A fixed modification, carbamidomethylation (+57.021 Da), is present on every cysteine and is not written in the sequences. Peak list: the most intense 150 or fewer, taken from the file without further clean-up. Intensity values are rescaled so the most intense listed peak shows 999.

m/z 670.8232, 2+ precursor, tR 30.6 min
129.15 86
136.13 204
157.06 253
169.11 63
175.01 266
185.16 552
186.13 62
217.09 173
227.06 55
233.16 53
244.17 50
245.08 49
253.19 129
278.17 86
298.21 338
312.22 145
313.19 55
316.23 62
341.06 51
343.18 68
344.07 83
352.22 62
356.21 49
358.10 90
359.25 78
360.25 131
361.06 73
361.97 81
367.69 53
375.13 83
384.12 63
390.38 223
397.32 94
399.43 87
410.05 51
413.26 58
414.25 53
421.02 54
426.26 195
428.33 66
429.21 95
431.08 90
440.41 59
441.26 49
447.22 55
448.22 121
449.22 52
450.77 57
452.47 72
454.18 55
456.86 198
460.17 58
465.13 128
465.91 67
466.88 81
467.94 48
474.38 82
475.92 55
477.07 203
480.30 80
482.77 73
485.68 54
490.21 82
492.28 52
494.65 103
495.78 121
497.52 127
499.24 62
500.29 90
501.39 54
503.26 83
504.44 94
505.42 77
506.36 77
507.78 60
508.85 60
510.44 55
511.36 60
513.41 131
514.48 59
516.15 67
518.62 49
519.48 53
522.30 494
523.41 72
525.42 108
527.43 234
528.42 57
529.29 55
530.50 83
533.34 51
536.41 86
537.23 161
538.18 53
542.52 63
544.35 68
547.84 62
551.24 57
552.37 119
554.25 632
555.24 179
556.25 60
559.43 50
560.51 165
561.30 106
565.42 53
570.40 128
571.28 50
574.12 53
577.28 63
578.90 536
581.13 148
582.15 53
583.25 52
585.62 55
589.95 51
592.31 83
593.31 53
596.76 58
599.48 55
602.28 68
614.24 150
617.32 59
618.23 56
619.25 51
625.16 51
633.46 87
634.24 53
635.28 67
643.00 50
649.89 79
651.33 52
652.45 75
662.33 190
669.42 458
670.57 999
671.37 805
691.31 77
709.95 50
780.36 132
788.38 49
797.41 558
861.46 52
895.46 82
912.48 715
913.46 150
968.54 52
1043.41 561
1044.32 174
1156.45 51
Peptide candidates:
  LAIMDQDGANHR - 0.99
Modified residues: none
Formula: C54H89N19O19S
Error: +1.2 ppm
Share of listed intensity explained: 35%
Bond coverage: 8 of 11
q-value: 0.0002
Annotation:
y1-H2O or a2	157.06
y1	175.01
b2	185.16
b3	298.21
y2	312.22
y3	426.26
b4	429.21
y8^2	456.86
y4-NH3	480.30
y9^2	522.30
b5	544.35
y5	554.25
y5 13C	555.24
y10^2	578.90
y6-H2O	651.33
y7-NH3	780.36
y7	797.41
y8	912.48
y8 13C	913.46
y9	1043.41
y9 13C	1044.32
y10	1156.45

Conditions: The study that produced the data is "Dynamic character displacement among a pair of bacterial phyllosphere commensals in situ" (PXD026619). Organisms in this study: Rhizobium sp. Leaf68 and Sphingomonas sp. Leaf257. Digestion of the proteins employed trypsin. Data were collected with HCD fragmentation on Orbitrap Fusion. Expect fragment mass errors of up to 0.5 m/z.